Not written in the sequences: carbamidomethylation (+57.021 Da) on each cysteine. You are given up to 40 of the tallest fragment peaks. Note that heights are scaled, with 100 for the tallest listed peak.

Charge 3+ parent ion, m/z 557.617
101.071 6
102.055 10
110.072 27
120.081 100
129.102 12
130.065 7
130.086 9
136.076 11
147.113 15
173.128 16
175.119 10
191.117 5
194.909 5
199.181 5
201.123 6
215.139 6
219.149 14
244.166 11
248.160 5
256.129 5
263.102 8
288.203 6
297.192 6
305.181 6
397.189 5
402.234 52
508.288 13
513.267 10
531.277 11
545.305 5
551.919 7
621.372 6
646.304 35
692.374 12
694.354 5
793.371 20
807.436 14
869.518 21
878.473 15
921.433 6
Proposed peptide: LSIHGIEGAFDEPGTK (prob. 99%)
Calculated mass: 1669.8312 Da | Protein match: Beta-Ala-His dipeptidase (CNDP1, Q96KN2) | Residues: 347-362 | Measured neutral mass: 1669.829 Da
Labelled peaks: 102.055 [imm E] | 110.072 [imm H] | 120.081 [imm F] | 129.102 [y1-H2O] | 130.086 [y1-NH3] | 147.113 [y1] | 173.128 [a2] | 201.123 [b2] | 248.160 [y2] | 256.129 [internal-PGT] | 263.102 [internal-FD] | 305.181 [y3] | 397.189 [y7++] | 402.234 [y4] | 508.288 [b5] | 531.277 [y5] | 621.372 [b6] | 646.304 [y6] | 793.371 [y7] | 807.436 [b8] | 878.473 [b9] | 921.433 [y9]

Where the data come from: The sample was obtained from Homo sapiens. The sample: extract: depleted plasma, basic reversed-phase peptide fraction; fraction: 8. These are HCD spectra.